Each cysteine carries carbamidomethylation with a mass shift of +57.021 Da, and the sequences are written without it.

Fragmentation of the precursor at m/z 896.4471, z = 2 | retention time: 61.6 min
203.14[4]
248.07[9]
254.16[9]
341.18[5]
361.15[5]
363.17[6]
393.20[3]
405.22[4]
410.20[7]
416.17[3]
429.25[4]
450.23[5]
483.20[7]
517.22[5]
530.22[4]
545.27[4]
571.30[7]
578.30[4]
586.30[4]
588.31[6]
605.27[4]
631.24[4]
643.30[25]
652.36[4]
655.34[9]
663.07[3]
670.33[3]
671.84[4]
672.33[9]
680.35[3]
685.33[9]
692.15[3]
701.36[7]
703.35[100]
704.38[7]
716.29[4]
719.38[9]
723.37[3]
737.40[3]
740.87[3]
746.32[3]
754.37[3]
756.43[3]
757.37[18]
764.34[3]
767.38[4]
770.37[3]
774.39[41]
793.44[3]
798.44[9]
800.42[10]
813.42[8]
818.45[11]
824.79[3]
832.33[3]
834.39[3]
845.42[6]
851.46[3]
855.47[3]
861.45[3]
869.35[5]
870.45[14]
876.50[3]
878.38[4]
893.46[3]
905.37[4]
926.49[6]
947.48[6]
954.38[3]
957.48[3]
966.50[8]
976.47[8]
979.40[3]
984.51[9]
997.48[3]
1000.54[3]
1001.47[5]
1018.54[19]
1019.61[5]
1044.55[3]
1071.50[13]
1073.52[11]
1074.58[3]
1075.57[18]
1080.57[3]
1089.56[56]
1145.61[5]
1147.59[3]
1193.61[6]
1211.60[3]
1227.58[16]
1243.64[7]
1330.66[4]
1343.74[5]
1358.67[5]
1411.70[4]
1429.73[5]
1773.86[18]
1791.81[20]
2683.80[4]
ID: IYGANSLVEAAPGVSCLA
Probability correct: 50%
Lower-ranked matches: IYGANSIVEAAPGVSCLA - 50%
Observed mass: 1790.880 Da
Peak assignments, taking the likeliest candidate:
y2: 203.14
int SC: 248.07
y3: 363.17
b4: 405.22
y7-H2O: 685.33
b7-H2O: 701.36
y7: 703.35
b7: 719.38
y8: 774.39
b8-H2O: 800.42
b8: 818.45
y9: 845.42
b9: 947.48
b10-H2O: 1000.54
b10: 1018.54
y11: 1073.52
b11: 1089.56
b13: 1243.64
b15-H2O: 1411.70
b15: 1429.73

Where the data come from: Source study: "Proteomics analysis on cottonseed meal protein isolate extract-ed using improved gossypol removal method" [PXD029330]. The sample originates from Gossypium hirsutum. Sample details: material: cottonseed meal protein isolate; treatment: gossypol removal (phosphoric acid in ethanol). Protease: trypsin. Instrument | TripleTOF 6600.